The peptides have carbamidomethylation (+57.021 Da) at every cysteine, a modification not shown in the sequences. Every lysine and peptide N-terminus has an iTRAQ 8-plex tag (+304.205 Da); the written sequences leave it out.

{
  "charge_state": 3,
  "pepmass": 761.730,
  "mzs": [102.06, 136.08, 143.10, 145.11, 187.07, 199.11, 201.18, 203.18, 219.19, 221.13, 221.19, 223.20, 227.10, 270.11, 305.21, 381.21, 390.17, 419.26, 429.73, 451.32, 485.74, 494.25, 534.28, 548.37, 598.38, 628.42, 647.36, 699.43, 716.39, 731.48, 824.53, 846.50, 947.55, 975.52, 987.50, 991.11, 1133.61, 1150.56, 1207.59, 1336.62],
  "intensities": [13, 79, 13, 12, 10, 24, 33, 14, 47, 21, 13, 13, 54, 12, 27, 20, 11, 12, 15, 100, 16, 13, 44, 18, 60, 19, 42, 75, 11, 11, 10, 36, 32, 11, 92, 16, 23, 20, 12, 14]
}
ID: NDLNPEYGETFTFK - very strong, 99%
Modified residues: only the fixed ones; Share of listed intensity explained: 66%; Bonds covered: 10 of 13; Protein's organism: Phaeodactylum tricornutum; Residues whose order the peaks leave open: N4-E6, G8-E9
Explained peaks:
imm E	102.06
imm Y	136.08
int(GE)	187.07
int(PE-CO)	199.11
int(PE)	227.10
int(PEY)	390.17
b1+	419.26
y1+	451.32
b2+	534.28
y2+	598.38
b3+	647.36
y3+	699.43
y4+	846.50
y5+	947.55
b6+	987.50
y7+	1133.61
b7+	1150.56
b9+	1336.62

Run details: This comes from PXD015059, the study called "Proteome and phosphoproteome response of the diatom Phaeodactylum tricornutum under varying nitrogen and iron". The sample is from Phaeodactylum tricornutum. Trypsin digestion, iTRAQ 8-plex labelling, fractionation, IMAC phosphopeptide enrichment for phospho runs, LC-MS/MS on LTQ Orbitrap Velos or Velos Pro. Recorded for this sample: material: cells. Protease: trypsin. Mass spectrometer used: LTQ Orbitrap Velos.